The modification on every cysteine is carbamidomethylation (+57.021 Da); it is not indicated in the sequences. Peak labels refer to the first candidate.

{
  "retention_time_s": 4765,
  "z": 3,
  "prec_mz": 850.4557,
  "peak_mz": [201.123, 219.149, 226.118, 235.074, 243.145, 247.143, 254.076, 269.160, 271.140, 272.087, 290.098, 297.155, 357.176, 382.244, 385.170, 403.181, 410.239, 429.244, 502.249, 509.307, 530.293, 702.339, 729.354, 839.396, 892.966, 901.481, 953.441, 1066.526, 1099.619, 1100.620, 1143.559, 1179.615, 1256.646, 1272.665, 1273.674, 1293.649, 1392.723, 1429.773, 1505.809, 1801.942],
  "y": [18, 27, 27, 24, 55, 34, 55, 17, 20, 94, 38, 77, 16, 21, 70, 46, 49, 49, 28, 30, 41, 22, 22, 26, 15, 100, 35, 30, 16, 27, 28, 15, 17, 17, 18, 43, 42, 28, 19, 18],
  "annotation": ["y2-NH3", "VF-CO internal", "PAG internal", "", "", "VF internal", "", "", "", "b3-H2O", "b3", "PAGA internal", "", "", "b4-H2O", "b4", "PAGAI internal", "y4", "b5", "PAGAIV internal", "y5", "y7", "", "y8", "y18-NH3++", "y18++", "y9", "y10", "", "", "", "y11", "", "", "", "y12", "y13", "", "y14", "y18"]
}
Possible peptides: {"DSSLVFVPAGAIVNLINHGDTPNAK": "90%"}
PTMs: none
Monoisotopic mass: 2548.3286 Da
Share of listed intensity explained: 72%
Bonds covered: 14 of 24
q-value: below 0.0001
Residues the ladder does not order: D1-S3, F6-V7, P8-A11, G19-D20, P22-K25

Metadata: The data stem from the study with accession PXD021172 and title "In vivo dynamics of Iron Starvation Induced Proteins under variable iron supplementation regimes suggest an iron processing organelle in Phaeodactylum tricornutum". Sampled organism(s): Phaeodactylum tricornutum. Proteins were cut into peptides with trypsin. Source instrument: Q Exactive Plus.